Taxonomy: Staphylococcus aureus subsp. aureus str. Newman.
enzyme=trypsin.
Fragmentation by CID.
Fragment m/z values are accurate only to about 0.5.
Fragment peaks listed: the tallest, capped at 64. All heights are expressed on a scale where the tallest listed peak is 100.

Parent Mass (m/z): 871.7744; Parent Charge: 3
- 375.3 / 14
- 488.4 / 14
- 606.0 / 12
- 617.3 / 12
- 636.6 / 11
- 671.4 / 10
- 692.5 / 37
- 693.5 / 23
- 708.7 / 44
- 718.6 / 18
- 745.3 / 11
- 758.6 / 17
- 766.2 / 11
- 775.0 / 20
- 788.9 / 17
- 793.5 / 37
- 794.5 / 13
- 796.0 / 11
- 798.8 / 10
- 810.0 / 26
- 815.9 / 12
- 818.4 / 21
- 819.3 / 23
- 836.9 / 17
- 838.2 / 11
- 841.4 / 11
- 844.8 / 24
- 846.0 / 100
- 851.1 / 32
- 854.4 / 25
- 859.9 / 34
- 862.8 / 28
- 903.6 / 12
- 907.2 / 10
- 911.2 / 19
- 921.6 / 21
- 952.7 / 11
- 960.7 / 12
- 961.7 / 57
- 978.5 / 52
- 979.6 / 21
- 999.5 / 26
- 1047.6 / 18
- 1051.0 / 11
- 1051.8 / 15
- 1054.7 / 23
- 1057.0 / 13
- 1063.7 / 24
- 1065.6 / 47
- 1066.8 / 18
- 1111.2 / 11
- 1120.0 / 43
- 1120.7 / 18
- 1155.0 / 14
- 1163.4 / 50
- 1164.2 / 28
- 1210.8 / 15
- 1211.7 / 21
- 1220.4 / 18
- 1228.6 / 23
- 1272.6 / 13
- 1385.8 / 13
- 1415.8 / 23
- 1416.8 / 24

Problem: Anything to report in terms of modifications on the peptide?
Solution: Yes, record carbamidomethylation on C2 and oxidation on M19.

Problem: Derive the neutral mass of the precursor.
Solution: Using (m/z − 1.00728) × 3, the mass is 2612.301 Da.

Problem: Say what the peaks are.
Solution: 375.3 y3, 488.4 y4, 692.5 y6, 793.5 y7, 921.6 y8, 978.5 y9, 1065.6 y10, 1228.6 y11, 671.4 y12^2, 617.3 b5, 745.3 b6, 1272.6 b11, 1385.8 b12, 775.0 b13^2, 818.4 b14^2, 911.2 b16^2, 961.7 b17^2, 1063.7 b19^2, 1120.0 b20^2, 1220.4 b22^2, 606.0 y11-18^2, 838.2 b15-18^2, 952.7 b17-18^2, 1054.7 b19-18^2, 1111.2 b20-18^2, 1163.4 y21^2 or b21^2, 794.5 y7 iso1, 979.6 y9 iso1, 1066.8 y10 iso1

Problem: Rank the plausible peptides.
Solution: KC(cam)QSLQAIDEVLYSGQTGM(ox)LSLR
Chance of being right: 99%
Next best: none close

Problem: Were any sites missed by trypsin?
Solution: 1 found, after K1.

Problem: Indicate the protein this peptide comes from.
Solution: homocysteine desulfhydrase (NWMN_0351, A0A0H3KEB2), residues 260 to 282.

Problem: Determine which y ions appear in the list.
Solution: y3, y4, y6, y7, y8, y9, y10, y11 and y12.